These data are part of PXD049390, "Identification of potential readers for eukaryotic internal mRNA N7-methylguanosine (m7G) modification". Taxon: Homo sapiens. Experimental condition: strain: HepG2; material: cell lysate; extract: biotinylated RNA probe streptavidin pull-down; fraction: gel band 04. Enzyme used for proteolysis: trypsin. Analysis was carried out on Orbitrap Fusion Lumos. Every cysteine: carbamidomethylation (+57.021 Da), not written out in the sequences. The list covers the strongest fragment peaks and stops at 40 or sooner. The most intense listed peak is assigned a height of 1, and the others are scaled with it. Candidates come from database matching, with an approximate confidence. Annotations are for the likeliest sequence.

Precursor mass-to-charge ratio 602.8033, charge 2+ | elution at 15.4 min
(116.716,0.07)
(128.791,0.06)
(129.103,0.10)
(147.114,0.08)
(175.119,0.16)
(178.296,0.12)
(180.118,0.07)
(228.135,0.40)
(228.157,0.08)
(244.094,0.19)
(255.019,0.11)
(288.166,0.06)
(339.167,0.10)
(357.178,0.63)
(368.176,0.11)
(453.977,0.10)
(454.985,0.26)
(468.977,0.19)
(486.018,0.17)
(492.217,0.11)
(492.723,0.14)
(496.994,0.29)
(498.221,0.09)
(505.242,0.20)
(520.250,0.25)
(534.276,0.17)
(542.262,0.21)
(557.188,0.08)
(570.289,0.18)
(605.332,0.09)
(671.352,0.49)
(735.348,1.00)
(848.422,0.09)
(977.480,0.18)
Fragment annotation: 175.119 (y1) | 735.348 (y6) | 368.176 (y6 2+) | 848.422 (y7) | 977.480 (y8) | 228.135 (b2) | 357.178 (b3) | 671.352 (y6-CH4SO) | 339.167 (b3-H2O) | 244.094 (int NE)
Suggested sequence: INELPSTM[Oxidation]QR [very likely, 90%]
Theoretical neutral mass: 1203.5918 Da; Intensity explained: 50%; Bond coverage: 4 of 9; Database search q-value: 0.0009; Source protein: Protein numb homolog (NUMB, P49757); Position in protein: 298-307; Species: Homo sapiens; Measured neutral mass: 1203.592 Da; Order not fixed by the main ion series: I1-N2, P5-Q9